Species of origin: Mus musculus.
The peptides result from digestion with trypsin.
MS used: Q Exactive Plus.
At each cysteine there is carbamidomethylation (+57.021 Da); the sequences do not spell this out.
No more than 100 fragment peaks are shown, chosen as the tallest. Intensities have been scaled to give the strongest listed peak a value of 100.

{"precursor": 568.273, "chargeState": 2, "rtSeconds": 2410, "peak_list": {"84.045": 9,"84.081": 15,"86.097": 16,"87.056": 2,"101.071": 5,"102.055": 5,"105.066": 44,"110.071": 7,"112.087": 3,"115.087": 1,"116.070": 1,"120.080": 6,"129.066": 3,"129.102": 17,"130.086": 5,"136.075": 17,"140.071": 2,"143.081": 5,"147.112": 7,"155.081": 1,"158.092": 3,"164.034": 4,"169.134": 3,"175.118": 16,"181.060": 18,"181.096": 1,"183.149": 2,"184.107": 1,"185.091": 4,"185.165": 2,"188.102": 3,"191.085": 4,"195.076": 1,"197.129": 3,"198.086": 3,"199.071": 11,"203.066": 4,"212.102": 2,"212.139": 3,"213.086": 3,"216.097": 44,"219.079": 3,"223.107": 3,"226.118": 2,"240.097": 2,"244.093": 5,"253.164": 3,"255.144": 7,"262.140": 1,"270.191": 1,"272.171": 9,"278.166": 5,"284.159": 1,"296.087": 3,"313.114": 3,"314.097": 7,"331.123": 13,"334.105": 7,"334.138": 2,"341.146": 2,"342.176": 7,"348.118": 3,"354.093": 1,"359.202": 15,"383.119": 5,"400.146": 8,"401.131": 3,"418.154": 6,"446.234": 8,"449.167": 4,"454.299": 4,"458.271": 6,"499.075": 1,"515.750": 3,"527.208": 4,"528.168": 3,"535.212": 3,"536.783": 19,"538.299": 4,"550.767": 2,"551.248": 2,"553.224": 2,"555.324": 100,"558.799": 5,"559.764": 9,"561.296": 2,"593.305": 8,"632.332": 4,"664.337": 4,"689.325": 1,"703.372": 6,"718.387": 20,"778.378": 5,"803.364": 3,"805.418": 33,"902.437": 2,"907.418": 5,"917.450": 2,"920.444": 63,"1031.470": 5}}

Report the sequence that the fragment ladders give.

Neutral precursor mass: 1134.531 Da, from m/z 568.273 at charge 2+.

We read the y series from the C-terminus, starting from water plus a proton (19.018):
y1 175.118: +156.100 = R
y2 272.171: +97.053 = P
y3 359.202: +87.031 = S
y4 458.271: +99.069 = V
y5 555.324: +97.053 = P
y6 718.387: +163.063 = Y
y7 805.418: +87.031 = S
y8 920.444: +115.026 = D
Delta mass, final y ion to intact peptide (MH+): 215.09 = a gap that may be N + T, or Q + S (this step gives no order)

b ions: N-terminus first, starting mass one proton (1.007):
b2 216.097: +215.090 = a gap that may be N + T, or Q + S (this step gives no order)
b3 331.123: +115.026 = D
b4 418.154: +87.031 = S

These singly charged ions give only part of the sequence: <215.090>DSYPVSPR.

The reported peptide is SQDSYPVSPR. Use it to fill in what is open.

SQ weighs 215.091, for the gap of 215.090.
The whole peptide comes to 1134.531 Da, against 1134.531 measured.

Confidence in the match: confident, 99%
Matched peaks: y1 +R at 175.118, y2 +P at 272.171, y3 +S at 359.202, y4 +V at 458.271, y5 +P at 555.324, y5++ at 278.166, y6 +Y at 718.387, y7 +S at 805.418, y8 +D at 920.444, b2 +SQ at 216.097, b3 +D at 331.123, b4 +S at 418.154, y1-NH3 at 158.092, y2-NH3 at 255.144, y3-NH3 at 342.176, y5-NH3 at 538.299, y8-H2O at 902.437, y9-NH3 at 1031.470, y9-H2O++ at 515.750, b2-H2O at 198.086, b2-NH3 at 199.071, b3-H2O at 313.114, b3-NH3 at 314.097, b4-H2O at 400.146, b4-NH3 at 401.131, a2 at 188.102, internal PV-CO at 169.134, internal SP at 185.091, internal PV at 197.129, internal DS at 203.066, internal QD at 244.093, internal PVS at 284.159, Imm-Q-NH3 at 84.045, Imm-Q at 101.071, Imm-R-NH3 at 112.087, Imm-Y at 136.075